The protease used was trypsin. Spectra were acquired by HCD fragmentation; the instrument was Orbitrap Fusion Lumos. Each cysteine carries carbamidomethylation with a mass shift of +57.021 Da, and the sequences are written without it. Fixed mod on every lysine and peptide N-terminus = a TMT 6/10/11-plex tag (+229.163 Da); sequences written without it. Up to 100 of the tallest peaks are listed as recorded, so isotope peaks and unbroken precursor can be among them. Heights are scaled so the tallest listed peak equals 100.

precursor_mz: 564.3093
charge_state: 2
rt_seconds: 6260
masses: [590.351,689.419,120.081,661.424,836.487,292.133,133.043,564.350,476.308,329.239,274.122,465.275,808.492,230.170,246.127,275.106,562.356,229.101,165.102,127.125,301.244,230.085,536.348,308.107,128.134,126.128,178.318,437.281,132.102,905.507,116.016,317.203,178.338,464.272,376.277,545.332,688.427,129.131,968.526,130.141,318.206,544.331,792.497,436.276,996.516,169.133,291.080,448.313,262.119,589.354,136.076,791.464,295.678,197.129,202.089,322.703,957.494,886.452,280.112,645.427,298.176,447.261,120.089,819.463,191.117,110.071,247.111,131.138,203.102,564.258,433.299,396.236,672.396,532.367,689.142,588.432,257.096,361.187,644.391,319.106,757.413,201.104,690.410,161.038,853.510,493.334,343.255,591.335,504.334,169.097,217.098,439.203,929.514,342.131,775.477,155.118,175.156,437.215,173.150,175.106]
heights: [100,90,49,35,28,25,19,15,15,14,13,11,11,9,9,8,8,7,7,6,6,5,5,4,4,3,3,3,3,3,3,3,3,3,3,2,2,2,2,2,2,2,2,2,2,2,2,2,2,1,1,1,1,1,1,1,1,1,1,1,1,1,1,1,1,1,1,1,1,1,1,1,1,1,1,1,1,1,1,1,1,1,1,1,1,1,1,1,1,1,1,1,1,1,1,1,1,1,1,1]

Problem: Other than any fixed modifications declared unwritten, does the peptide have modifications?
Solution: No modification to report.

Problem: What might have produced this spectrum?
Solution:
* VFNVFCL, almost certain, 99%

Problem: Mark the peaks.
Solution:
- b3+, 590.351
- b4+, 689.419
- immonium F, 120.081
- a4+, 661.424
- b5+, 836.487
- y2+, 292.133
- immonium C(cam), 133.043
- b2+, 476.308
- b1+, 329.239
- y2-H2O+, 274.122
- a5+, 808.492
- intact tag, 230.170
- a3+, 562.356
- reporter, 127.125
- a1+, 301.244
- FC internal, 308.107
- reporter, 128.134
- reporter, 126.128
- y1+, 132.102
- reporter, 129.131
- a6+, 968.526
- reporter, 130.141
- b6+, 996.516
- a2+, 448.313
- FN internal, 262.119
- FC-CO internal, 280.112
- b5-NH3+, 819.463
- reporter, 131.138
- b4-NH3+, 672.396
- FNV internal, 361.187
- y3+, 439.203